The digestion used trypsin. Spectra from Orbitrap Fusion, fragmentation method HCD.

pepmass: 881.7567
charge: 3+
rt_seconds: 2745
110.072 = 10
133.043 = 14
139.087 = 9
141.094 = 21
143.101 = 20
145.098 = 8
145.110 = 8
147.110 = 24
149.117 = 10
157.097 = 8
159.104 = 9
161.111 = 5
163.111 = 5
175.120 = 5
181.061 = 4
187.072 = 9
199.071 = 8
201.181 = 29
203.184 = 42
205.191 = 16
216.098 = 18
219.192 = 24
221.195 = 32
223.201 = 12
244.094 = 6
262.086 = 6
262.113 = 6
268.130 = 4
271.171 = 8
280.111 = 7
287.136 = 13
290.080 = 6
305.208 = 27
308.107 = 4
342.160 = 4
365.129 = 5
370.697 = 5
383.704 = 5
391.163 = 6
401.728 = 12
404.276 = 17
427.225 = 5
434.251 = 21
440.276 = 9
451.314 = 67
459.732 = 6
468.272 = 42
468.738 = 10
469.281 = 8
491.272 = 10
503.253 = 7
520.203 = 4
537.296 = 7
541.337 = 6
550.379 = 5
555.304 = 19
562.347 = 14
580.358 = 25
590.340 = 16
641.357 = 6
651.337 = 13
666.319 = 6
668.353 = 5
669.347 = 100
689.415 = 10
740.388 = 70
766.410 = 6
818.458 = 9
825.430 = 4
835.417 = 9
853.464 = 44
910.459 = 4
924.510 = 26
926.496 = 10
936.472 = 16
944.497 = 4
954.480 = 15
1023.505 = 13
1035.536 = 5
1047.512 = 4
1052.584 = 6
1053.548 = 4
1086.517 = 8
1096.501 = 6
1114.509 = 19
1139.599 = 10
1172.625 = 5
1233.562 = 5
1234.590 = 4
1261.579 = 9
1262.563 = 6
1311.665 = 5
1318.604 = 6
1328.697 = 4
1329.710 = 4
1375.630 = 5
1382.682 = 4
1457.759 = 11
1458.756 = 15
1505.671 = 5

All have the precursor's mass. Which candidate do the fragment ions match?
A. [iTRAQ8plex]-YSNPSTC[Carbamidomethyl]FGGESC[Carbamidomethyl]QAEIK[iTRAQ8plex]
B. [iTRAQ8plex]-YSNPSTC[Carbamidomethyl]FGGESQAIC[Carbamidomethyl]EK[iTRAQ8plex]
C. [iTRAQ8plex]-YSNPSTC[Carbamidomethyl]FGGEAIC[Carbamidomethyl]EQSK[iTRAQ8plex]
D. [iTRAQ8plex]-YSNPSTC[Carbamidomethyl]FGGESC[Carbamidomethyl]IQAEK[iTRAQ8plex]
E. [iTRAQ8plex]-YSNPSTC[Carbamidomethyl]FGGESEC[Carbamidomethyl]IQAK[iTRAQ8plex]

B
Looking at matched b and y ions, we get 13 for A, 17 for B, 12 for C, 14 for D and 13 for E.

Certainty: 99%
Fragment matches:
imm. C(cam)	133.043
int(GE)	187.072
int(SQ)	216.098
int(TC[Carbamidomethyl])	262.086
int(C[Carbamidomethyl]F-CO)	280.111
int(SQA)	287.136
int(C[Carbamidomethyl]E)	290.080
int(C[Carbamidomethyl]F)	308.107
int(C[Carbamidomethyl]FG)	365.129
y3^2+	370.697
int(FGGE)	391.163
a1	440.276
y1	451.314
b1	468.272
b2-H2O	537.296
b2	555.304
y2-H2O	562.347
y2	580.358
a3	641.357
b3-H2O	651.337
b3	669.347
y3	740.388
b4	766.410
b5-H2O	835.417
y4	853.464
y5	924.510
b6-H2O	936.472
b6	954.480
y6-NH3	1035.536
a7	1086.517
b7-H2O	1096.501
b7	1114.509
y7	1139.599
b8	1261.579
b9	1318.604
b10	1375.630
y10	1382.682